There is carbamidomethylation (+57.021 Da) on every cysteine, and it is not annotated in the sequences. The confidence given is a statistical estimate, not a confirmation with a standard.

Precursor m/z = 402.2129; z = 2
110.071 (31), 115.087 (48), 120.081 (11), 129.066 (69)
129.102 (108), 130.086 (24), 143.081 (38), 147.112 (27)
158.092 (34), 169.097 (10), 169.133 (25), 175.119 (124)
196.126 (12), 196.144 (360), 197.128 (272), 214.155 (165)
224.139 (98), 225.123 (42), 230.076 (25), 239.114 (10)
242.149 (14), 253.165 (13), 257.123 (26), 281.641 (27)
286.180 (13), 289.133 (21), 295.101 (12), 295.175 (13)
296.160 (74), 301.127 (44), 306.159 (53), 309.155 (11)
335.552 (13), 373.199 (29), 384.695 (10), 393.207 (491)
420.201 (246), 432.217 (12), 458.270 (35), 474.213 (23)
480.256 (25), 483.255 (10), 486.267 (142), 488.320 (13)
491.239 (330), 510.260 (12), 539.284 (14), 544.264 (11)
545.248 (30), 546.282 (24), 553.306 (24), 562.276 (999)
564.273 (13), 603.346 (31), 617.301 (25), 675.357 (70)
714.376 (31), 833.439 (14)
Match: QIAANMR (99%)
Mods: none | Chemical formula: C32H58N12O10S | Theoretical neutral mass: 802.4120 Da | Mass error: -0.9 ppm | Share of listed intensity explained: 66% | Source protein: ATP-dependent RNA helicase DHX8 (DHX8, Q14562) | Protein positions: 520-526 | Order taken from the database: none
Peak assignments:
mz,ion
115.087,internal AA-CO
143.081,internal AA
158.092,y1-NH3
175.119,y1
214.155,a2
224.139,b2-H2O
225.123,b2-NH3
242.149,b2
257.123,internal AAN
281.641,y5++
289.133,y2-NH3
295.175,b3-H2O
296.160,b3-NH3
306.159,y2
393.207,parent-H2O++
420.201,y3
474.213,y4-NH3
480.256,b5-H2O
491.239,y4
545.248,y5-NH3
562.276,y5
675.357,y6

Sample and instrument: Sample source (organism): Homo sapiens. Peptides were generated by digestion with trypsin. Frag. method: HCD.